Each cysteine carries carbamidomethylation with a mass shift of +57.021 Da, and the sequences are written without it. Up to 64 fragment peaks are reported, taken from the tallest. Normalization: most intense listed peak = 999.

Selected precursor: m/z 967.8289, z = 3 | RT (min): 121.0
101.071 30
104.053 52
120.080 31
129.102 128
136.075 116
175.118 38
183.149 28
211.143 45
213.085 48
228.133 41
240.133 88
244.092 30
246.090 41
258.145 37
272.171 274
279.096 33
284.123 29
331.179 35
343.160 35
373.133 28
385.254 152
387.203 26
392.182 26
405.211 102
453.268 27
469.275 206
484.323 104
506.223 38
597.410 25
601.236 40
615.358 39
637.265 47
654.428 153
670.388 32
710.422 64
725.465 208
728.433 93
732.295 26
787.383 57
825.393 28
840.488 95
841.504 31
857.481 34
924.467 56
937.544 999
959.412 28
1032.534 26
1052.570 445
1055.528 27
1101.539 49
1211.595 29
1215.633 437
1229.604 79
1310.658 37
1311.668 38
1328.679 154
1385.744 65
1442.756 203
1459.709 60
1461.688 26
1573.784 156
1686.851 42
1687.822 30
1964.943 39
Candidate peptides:
1. EKFPLIEEDQVMGGLYDPDAGLVIPR 0.99
Modifications: none; Molecular formula: C131H205N31O41S; Calculated mass: 2900.4630 Da; Intensity explained: 87%; Bonds covered: 21 of 25; Precursor neutral mass: 2900.465 Da; Residues the ladder does not order: E1-K2, P4-I6, E8-D9
Fragment matches: 101.07 (immonium Q) | 104.05 (immonium M) | 120.08 (immonium F) | 136.08 (immonium Y) | 175.12 (y1) | 183.15 (int. PL-CO) | 211.14 (int. PL) | 213.09 (int. DP) | 228.13 (int. QV) | 240.13 (b2-H2O) | 244.09 (int. DQ) | 246.09 (int. MGG) | 258.15 (b2) | 272.17 (y2) | 279.10 (int. YD) | 284.12 (int. PDA) | 343.16 (int. DQV) | 373.13 (int. EDQ) | 385.25 (y3) | 387.20 (b3-H2O) | 392.18 (int. LYD) | 405.21 (b3) | 453.27 (int. PLIE) | 469.28 (y9²⁺) | 484.32 (y4) | 597.41 (y5) | 654.43 (y6) | 710.42 (b6-H2O) | 725.47 (y7) | 728.43 (b6) | 787.38 (b14²⁺) | 840.49 (y8) | 857.48 (b7) | 937.54 (y9) | 1052.57 (y10) | 1101.54 (b9) | 1211.60 (b10-H2O) | 1215.63 (y11) | 1229.60 (b10) | 1310.66 (b11-H2O) | 1311.67 (b11-H2O M+1) | 1328.68 (b11) | 1385.74 (y13) | 1442.76 (y14) | 1459.71 (b12) | 1686.85 (b15) | 1964.94 (b17)

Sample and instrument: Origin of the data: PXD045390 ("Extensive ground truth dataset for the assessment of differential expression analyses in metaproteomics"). Enzyme: trypsin. Acquired on Orbitrap Exploris 480 with HCD.